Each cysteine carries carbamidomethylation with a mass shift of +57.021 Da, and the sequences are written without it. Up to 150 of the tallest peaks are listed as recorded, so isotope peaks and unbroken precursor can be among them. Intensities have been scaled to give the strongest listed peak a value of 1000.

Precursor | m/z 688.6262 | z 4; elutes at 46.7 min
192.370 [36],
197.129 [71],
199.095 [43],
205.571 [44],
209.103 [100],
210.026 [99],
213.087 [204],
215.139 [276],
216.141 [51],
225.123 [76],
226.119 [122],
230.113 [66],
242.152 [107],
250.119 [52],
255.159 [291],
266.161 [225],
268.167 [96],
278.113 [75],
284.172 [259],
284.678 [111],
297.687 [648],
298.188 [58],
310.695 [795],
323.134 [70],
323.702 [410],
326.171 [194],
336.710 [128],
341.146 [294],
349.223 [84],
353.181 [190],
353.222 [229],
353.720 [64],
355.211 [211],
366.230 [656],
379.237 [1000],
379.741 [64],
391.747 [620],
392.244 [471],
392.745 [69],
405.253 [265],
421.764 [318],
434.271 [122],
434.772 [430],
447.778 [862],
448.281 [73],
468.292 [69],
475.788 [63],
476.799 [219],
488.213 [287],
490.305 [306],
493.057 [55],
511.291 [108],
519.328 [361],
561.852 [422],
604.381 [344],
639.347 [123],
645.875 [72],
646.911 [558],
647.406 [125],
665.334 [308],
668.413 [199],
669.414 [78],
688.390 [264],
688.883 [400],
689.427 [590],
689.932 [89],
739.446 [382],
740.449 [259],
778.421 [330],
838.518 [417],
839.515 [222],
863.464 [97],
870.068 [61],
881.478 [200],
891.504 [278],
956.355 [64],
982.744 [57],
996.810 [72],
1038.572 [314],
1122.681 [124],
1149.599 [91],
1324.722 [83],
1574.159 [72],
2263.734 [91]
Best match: ELQGKPDLIVGNYSDGNIVASLLAHK (90%)
Modifications: none | Error: +5.6 ppm | Intensity explained: 18% | Residues the ladder does not order: E1-L8, I9-Y13, S14-D15, G16-I18, S21-L22, H25-K26
Matched peaks: a2 at 215.139 | a2 M+1 at 216.141 | b2-H2O at 225.123 | y2-H2O at 266.161 | y2 at 284.172 | b3-H2O at 353.181 | y3 at 355.211 | y4 at 468.292 | y6 at 668.413 | y6 M+1 at 669.414 | y7 at 739.446 | y7 M+1 at 740.449 | y8 at 838.518 | y8 M+1 at 839.515 | b8-H2O at 863.464 | b8 at 881.478 | y11 at 1122.681 | y13 at 1324.722

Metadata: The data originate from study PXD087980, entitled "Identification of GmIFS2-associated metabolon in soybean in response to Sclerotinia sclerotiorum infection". The analysed material came from Glycine max. Recorded for this sample: strain: Williams 82; material: stem; genotype: GmIFS2-YFP transgenic; treatment: Sclerotinia sclerotiorum infection; extract: anti-GFP co-immunoprecipitation. Proteins were proteolysed with trypsin. Data were collected on Q Exactive.